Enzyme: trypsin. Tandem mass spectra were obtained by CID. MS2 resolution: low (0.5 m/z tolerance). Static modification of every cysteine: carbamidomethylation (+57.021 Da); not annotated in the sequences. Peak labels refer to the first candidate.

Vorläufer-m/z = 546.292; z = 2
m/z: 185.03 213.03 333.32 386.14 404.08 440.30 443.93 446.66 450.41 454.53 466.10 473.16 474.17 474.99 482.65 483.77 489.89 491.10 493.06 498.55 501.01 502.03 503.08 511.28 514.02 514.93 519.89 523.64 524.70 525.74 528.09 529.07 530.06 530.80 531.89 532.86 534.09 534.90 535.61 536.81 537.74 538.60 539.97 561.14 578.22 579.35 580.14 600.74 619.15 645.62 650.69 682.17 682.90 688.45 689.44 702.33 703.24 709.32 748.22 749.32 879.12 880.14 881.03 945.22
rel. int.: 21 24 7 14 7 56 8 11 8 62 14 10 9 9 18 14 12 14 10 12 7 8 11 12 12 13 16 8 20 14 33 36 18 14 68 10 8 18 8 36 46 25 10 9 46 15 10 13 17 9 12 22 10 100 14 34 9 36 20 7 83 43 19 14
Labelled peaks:
- 185.03: a2
- 213.03: b2
- 386.14: y4-H2O
- 404.08: y4
- 440.30: y8 2+
- 473.16: b4
- 489.89: y9 2+
- 491.10: y5
- 536.81: precursor-H2O 2+
- 619.15: y6
- 748.22: y7
- 749.32: y7 iso1
- 879.12: y8
- 880.14: y8 iso1
- 945.22: b9
Possible peptides:
1. LVMEQSSAVK (prob. 99%)
Share of listed intensity explained: 28% | Backbone bonds with an ion: 7 of 9 | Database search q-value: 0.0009 | Stretches of unproven order: S7-V9